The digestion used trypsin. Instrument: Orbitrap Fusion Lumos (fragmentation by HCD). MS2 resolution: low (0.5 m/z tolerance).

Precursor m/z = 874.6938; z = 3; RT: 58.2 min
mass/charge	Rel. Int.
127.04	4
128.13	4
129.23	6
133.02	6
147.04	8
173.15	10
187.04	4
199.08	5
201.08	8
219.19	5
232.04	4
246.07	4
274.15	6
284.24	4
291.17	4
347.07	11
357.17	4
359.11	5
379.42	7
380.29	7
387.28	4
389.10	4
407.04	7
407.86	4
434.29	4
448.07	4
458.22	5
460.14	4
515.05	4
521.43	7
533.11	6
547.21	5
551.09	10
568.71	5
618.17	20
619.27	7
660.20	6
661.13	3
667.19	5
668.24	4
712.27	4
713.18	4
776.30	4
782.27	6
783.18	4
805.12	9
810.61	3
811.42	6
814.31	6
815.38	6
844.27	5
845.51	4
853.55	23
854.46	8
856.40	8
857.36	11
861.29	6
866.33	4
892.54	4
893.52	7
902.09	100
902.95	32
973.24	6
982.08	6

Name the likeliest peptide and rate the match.
VTGEC[Carbamidomethyl]LC[Carbamidomethyl]PPGKTGEDC[Carbamidomethyl]GADC[Carbamidomethyl]PEGR
Match confidence: secure, 99%
Alternatives: none close

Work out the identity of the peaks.
173.15 → a2
201.08 → b2
232.04 → y2
458.22 → y4
547.21 → b5
618.17 → y5
619.27 → y5+i
660.20 → b6
661.13 → b6+i
712.27 → y13²⁺
776.30 → y14²⁺
805.12 → y15²⁺
853.55 → y16²⁺
861.29 → y8
902.09 → y17²⁺
982.08 → y18²⁺